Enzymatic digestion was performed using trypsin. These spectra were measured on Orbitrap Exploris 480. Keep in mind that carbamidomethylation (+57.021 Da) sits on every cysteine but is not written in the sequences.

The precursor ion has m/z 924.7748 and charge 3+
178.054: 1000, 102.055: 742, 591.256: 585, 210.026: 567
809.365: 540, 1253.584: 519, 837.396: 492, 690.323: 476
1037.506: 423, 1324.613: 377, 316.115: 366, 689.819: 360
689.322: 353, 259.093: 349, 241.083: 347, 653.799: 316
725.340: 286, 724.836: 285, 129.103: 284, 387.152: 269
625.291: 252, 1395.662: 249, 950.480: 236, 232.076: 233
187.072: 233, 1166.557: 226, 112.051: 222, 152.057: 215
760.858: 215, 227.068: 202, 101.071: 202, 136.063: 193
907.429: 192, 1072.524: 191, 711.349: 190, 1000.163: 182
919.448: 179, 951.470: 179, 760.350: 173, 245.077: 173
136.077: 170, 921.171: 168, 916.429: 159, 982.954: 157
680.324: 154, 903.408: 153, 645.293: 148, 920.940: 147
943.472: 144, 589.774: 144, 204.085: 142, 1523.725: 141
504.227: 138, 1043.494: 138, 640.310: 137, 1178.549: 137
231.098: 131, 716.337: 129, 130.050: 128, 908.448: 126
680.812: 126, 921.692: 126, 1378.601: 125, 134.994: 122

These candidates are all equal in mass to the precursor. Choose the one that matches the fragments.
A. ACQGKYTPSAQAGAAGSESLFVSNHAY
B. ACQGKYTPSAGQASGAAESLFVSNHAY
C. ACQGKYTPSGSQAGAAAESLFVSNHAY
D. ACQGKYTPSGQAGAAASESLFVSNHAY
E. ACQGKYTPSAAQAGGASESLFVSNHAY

Pick D, ACQGKYTPSGQAGAAASESLFVSNHAY.

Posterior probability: 99%
Ion assignments:
* 101.071 = imm(Q)
* 102.055 = imm(E)
* 136.077 = imm(Y)
* 204.085 = a2
* 232.076 = b2
* 504.227 = y4
* 589.774 = b11^2+
* 591.256 = y5
* 625.291 = b12^2+
* 645.293 = b13-17^2+
* 653.799 = b13^2+
* 680.324 = b14-18^2+
* 680.812 = b14-17^2+
* 689.322 = b14^2+
* 689.819 = y13-17^2+
* 690.323 = y6
* 724.836 = b15^2+
* 725.340 = y14-17^2+
* 760.350 = b16^2+
* 760.858 = b16^2+ isotope
* 809.365 = b7
* 837.396 = y7
* 903.408 = b19-17^2+
* 950.480 = y8
* 1037.506 = y9
* 1166.557 = y10
* 1178.549 = b11
* 1253.584 = y11
* 1324.613 = y12
* 1395.662 = y13
* 1523.725 = y15